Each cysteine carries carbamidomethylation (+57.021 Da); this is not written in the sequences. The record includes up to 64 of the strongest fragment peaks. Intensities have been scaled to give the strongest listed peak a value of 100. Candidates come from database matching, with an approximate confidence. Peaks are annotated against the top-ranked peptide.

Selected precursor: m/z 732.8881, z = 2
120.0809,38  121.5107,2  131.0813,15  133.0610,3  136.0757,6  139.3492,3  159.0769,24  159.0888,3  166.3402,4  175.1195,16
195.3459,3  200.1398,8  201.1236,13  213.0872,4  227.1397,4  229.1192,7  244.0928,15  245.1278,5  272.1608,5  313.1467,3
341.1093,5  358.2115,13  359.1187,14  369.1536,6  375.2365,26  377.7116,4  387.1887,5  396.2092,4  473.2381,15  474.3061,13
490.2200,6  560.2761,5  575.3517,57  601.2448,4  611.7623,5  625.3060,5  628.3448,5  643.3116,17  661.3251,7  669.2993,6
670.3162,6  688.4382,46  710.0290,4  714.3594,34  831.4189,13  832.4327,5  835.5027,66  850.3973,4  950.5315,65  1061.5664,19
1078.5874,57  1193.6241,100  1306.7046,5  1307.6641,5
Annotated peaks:
mz,ion
120.08,immonium F
131.08,a2
159.08,b2
175.12,y1
201.12,int TV
229.12,int LD
244.09,int DQ
272.16,b3
358.21,y3-NH3
359.12,int DQD
375.24,y3
387.19,b4
474.31,y4
575.35,y5
688.44,y6
835.50,y7
950.53,y8
1061.57,y9-NH3
1078.59,y9
1193.62,y10
1306.70,y11
Putative peptide: SALDQDFITVSLR
Confidence in the match: secure
Runners-up: -
Monoisotopic mass: 1463.7620 Da | Bonds covered: 10 of 12 | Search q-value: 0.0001

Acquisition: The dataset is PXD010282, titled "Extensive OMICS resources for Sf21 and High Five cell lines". Species listed for the study: Spodoptera frugiperda and Trichoplusia ni. The sample was digested using trypsin. Charge deconvolution was applied to those fragments whose charge was readable.